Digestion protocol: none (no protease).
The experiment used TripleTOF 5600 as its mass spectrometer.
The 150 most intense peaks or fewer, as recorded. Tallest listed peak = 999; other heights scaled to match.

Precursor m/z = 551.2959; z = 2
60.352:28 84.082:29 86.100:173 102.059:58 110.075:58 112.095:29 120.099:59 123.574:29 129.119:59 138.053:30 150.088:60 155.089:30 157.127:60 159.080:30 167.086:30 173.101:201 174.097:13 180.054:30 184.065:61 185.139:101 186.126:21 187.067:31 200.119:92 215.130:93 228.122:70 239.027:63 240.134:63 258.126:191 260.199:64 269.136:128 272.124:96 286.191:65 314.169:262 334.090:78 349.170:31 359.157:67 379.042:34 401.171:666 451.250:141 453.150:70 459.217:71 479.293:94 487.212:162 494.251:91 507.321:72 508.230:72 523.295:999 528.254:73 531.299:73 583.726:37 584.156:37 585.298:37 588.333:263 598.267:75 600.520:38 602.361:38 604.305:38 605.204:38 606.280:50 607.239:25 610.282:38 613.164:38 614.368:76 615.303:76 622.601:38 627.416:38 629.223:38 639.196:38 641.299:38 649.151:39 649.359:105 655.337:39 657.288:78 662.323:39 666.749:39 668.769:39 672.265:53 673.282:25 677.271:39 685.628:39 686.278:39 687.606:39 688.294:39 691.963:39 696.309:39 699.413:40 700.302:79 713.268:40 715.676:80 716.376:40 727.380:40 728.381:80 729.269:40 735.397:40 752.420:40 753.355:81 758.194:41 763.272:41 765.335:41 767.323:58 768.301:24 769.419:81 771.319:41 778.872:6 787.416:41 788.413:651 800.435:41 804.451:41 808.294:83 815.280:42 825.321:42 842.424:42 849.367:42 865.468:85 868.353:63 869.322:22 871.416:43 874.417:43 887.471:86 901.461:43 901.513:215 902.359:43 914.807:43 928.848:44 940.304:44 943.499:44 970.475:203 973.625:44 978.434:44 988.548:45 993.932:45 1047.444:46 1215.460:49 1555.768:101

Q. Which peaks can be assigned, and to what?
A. 260.199 [y2]; 314.169 [b3]; 451.250 [y8 2+]; 588.333 [y5]; 696.309 [b7-NH3]; 788.413 [y7]; 901.513 [y8]; 970.475 [b9]

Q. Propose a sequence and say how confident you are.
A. AELAEAQEKL (prob. 0.90)

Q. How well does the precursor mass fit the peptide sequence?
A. Calculated m/z 551.2930 implies an error of +5.3 ppm.

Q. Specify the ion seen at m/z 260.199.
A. The peak at m/z 260.199 is y2: the last 2 residues (KL), charge 1+.

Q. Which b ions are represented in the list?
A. b3 and b9.

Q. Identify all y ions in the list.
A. y2, y5, y7 and y8.